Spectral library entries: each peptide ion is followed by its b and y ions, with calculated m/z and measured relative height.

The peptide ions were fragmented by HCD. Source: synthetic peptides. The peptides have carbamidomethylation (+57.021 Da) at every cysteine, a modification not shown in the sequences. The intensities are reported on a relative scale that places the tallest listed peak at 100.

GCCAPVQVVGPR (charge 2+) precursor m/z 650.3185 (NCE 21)
851.510[100] y8+|449.127[33] b4+|329.193[27] y3+|541.792[27] y10++
922.547[27] y9+|378.090[20] b3+|1082.578[20] y10+|218.059[13] b2+
971.444[13] b9+|428.262[7] y4+

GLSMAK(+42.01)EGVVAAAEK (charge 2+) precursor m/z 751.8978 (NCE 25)
873.468[100] y9+|1043.573[80] y10+|744.425[78] y8+|1114.610[65] y11+
666.845[44] y13++|623.329[31] y12++|588.335[29] y6+|489.267[28] y5+
258.145[26] b3+|460.222[23] b5+|347.193[21] y3+|418.230[18] y4+
557.809[18] y11++|630.328[17] b6+|1332.683[16] y13+|759.371[15] b7+
522.290[13] y10++|915.460[12] b9+|276.155[11] y2+|1245.651[11] y12+
1014.529[10] b10+|171.113[8] b2+|687.404[8] y7+|147.113[7] y1+
1156.603[7] b12+|389.185[5] b4+|1085.566[4] b11+|1227.640[2] b13+

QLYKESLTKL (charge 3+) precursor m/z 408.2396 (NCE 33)
260.197[100] y2+|361.245[94] y3+|132.102[46] y1+|561.361[32] y5+
546.308[28] b9++|690.403[26] y6+|409.753[24] y7++|474.329[22] y4+
491.284[18] y8++|818.498[10] y7+|405.213[8] b3+|242.150[6] b2+
237.668[4] y4++|981.562[2] y8+

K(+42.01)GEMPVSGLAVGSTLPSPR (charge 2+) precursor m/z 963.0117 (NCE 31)
1437.806[100] y15+|357.177[74] b3+|1241.685[44] y13+|814.442[30] y8+
1154.653[27] y12+|984.547[26] y10+|228.134[22] b2+|488.217[19] b4+
456.257[18] y4+|913.510[18] y9+|1340.753[11] y14+|719.407[8] y15++
1568.846[7] y16+|757.420[5] y7+|1097.631[5] y11+|784.927[4] y16++
569.341[3] y5+|1111.582[3] b11+|272.172[2] y2+|670.388[2] y6+
684.339[2] b6+|771.371[2] b7+|941.476[2] b9+|1012.513[2] b10+

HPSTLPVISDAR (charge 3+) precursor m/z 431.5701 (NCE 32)
246.156[100] y2+|536.283[82] b5+|561.299[76] y5+|448.215[54] y4+
235.119[33] b2+|660.367[20] y6+|732.404[19] b7+|175.119[15] y1+
757.420[13] y7+|423.199[12] b4+|361.183[10] y3+|317.171[7] b6++
379.214[5] y7++|281.153[2] y5++|633.336[2] b6+

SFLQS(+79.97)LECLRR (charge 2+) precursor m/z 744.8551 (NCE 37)
235.108[100] b2+|175.119[79] y1+|423.734[21] y6++|348.192[16] b3+
604.335[16] y4+|733.377[8] y5+|846.461[6] y6+|367.192[5] y5++
331.220[4] y2+

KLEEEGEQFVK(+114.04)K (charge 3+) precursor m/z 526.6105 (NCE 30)
635.388[100] y4+|488.319[80] y3+|815.378[74] b7+|389.251[61] y2+
686.336[58] b6+|943.437[45] b8+|629.314[29] b5+|763.446[21] y5+
371.229[19] b3+|500.271[19] b4+|147.113[15] y1+|318.197[11] y4++
1090.505[10] b9+|408.193[9] b7++|242.186[8] b2+|343.671[6] b6++
382.227[5] y5++|244.663[4] y3++|472.222[4] b8++|1189.573[4] b10+
949.510[3] y7+|315.161[2] b5++|446.748[2] y6++|595.290[2] b10++

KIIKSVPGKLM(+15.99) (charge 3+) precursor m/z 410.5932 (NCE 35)
281.157[100] y5++|561.307[48] y5+|242.186[18] b2+|464.254[17] y4+
279.137[12] y2+|166.053[8] y1+|355.270[8] b3+|407.232[5] y3+
285.702[3] b5++|438.255[3] y8++|483.365[3] b4+|335.237[2] b6++
570.397[2] b5+|660.375[1] y6+|747.407[1] y7+

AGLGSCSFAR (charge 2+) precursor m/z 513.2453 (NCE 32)
784.341[100] y7+|727.319[27] y6+|640.287[20] y5+|480.257[13] y4+
175.119[6] y1+|897.425[6] y8+|449.216[5] y8++|242.150[4] b3+
393.224[4] y3+|954.446[4] y9+|129.066[3] b2+|246.156[3] y2+
320.647[3] y5++|364.163[3] y6++|299.171[2] b4+|392.674[2] y7++
477.727[1] y9++

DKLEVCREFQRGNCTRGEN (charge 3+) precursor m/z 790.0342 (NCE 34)
133.061[100] y1+|244.129[100] b2+|357.213[67] b3+|731.367[67] b11++
669.802[50] y11++|734.323[33] y12++|907.369[33] y8+|486.256[17] b4+

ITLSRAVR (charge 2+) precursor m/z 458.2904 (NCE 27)
175.119[100] y1+|741.462[57] b7+|215.139[42] b2+|401.748[28] y7++
351.224[15] y6++|345.224[11] y3+|701.442[10] y6+|642.393[9] b6+
588.358[7] y5+|294.682[5] y5++|274.187[3] y2+|415.255[3] b4+

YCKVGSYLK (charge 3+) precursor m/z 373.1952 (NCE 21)
477.758[100] y8++|567.314[15] y5+|397.742[13] y7++|666.382[10] y6+
147.113[7] y1+|260.197[4] y2+|324.101[4] b2+|423.260[4] y3+
510.292[4] y4+|452.196[2] b3+|695.318[2] b6+|858.381[2] b7+
429.694[1] b7++